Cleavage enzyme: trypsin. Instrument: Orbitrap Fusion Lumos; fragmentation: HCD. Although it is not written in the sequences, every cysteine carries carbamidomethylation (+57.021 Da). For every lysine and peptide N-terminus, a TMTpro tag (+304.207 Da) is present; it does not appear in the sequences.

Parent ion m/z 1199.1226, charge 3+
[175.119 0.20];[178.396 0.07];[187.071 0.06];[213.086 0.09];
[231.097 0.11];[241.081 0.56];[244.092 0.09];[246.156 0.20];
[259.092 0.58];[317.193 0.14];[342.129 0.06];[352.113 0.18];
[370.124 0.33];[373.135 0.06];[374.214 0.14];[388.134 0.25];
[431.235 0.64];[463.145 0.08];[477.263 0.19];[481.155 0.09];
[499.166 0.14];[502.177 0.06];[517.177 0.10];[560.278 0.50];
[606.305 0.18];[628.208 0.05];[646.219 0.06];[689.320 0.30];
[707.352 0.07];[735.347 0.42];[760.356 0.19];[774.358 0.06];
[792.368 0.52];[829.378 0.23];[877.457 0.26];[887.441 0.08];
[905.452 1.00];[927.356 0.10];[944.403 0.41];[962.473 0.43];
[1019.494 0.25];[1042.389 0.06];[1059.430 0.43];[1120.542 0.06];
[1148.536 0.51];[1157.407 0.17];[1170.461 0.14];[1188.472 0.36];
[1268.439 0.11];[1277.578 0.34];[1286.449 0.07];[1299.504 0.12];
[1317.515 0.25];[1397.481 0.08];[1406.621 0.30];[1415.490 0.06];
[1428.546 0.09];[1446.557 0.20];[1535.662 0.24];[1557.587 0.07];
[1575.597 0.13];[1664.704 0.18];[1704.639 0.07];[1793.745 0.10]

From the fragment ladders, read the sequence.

The neutral mass is 3594.346 Da for the 3+ precursor at m/z 1199.1226.

y series | from C-terminus | start H2O + H+ (19.018):
y1 175.119: +156.101 = R
y2 246.156: +71.037 = A
y3 317.193: +71.037 = A
y4 374.214: +57.021 = G
y5 431.235: +57.021 = G
y6 560.278: +129.043 = E
y7 689.320: +129.042 = E
y8 760.356: +71.036 = A
y9 927.356: +167.000 = S(+79.97)
y10 1042.389: +115.033 = D
y11 1157.407: +115.018 = D
y12 1286.449: +129.042 = E
y13 1415.490: +129.041 = E
The gap from the last y ion to the whole peptide (MH+) is 2179.86, which corresponds to unidentified residues

b series, reading in from the N-terminus, initial value a proton (1.007):
b2 477.263: +476.256 = a gap that may be D + G, after taking off the terminal +304.21 (this step gives no order)
b3 606.305: +129.042 = E
b4 735.347: +129.042 = E
b5 792.368: +57.021 = G
b6 905.452: +113.084 = L/I
b7 962.473: +57.021 = G
b8 1019.494: +57.021 = G
b9 1148.536: +129.042 = E
b10 1277.578: +129.042 = E
b11 1406.621: +129.043 = E
b12 1535.662: +129.041 = E
b13 1664.704: +129.042 = E
b14 1793.745: +129.041 = E

The complement of y 1415.490 lies 387.13 from b 1793.745: unidentified residues

Partial sequence: [476.256]EEGLGGEEEEEE[387.13]EEDDS[Phospho]AEEGGAAR. L is written for L/I.

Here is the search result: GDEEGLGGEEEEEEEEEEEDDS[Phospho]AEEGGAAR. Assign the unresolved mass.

The gap of 476.256 is [TMTpro]-GD, calculated 476.256.
The gap of 387.13 is EEE, calculated 387.128.
Its calculated mass is 3594.361 Da, and the precursor gives 3594.346.

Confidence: confident
Peak annotations:
m/z 175.119: y1
m/z 187.071: int EG
m/z 231.097: int EE-CO
m/z 241.081: int EE-H2O
m/z 244.092: int GGE
m/z 246.156: y2
m/z 259.092: int EE
m/z 317.193: y3
m/z 370.124: int EEE-H2O
m/z 373.135: int GGEE
m/z 374.214: y4
m/z 388.134: int EEE
m/z 431.235: y5
m/z 477.263: b2
m/z 517.177: int EEEE
m/z 560.278: y6
m/z 606.305: b3
m/z 689.320: y7
m/z 707.352: a4
m/z 735.347: b4
m/z 760.356: y8
m/z 774.358: b5-H2O
m/z 792.368: b5
m/z 829.378: y9-H3PO4
m/z 877.457: a6
m/z 887.441: b6-H2O
m/z 905.452: b6
m/z 927.356: y9
m/z 944.403: y10-H3PO4
m/z 962.473: b7
m/z 1019.494: b8
m/z 1042.389: y10
m/z 1059.430: y11-H3PO4
m/z 1120.542: a9
m/z 1148.536: b9
m/z 1157.407: y11
m/z 1188.472: y12-H3PO4
m/z 1268.439: y12-H2O
m/z 1277.578: b10
m/z 1286.449: y12
m/z 1317.515: y13-H3PO4
m/z 1397.481: y13-H2O
m/z 1406.621: b11
m/z 1415.490: y13
m/z 1446.557: y14-H3PO4
m/z 1535.662: b12
m/z 1575.597: y15-H3PO4
m/z 1664.704: b13
m/z 1704.639: y16-H3PO4
m/z 1793.745: b14